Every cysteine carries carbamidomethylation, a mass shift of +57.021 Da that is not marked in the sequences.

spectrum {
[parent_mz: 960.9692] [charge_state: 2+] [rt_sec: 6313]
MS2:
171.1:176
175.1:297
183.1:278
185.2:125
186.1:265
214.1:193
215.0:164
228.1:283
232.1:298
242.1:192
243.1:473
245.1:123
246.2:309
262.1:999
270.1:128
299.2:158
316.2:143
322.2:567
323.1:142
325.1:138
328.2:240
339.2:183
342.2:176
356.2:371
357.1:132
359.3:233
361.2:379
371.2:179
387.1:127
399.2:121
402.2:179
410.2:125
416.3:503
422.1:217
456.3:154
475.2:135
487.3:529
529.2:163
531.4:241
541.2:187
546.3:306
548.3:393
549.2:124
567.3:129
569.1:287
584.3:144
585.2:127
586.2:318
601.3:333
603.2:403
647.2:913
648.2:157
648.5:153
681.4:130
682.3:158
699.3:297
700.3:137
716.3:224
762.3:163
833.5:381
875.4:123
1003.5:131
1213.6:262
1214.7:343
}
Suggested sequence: ACSTQCPIKIDVPEFR
Match confidence: 99%
Lower-ranked matches: none found
Formula: C82H133N23O26S2; Theoretical neutral mass: 1919.9234 Da; Precursor error: +0.3 ppm; Intensity explained: 24%; Bonds covered: 8 of 15; Protein match: D-2-hydroxyglutarate dehydrogenase (ydiJ, P77748); Location: 678-693; Protein's organism: Escherichia coli; Precursor neutral mass: 1919.924 Da; Order not shown by the fragments: A1-C2, S3-C6, P7-I8, V12-E14
Assigned peaks:
175.1,y1
214.1,b2-H2O
232.1,b2
322.2,y2
402.2,b4-H2O
531.4,b5-NH3 or y4-NH3
548.3,y4 or b5
647.2,y5
648.2,y5 iso1
762.3,y6
875.4,y7
1003.5,y8
1213.6,y10

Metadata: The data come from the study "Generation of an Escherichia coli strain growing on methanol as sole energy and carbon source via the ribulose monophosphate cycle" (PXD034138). Sample: Escherichia coli. Sample details: material: cells. The protease here was trypsin. Instrument used: Orbitrap Fusion Lumos. Fragment m/z values are accurate only to about 0.5.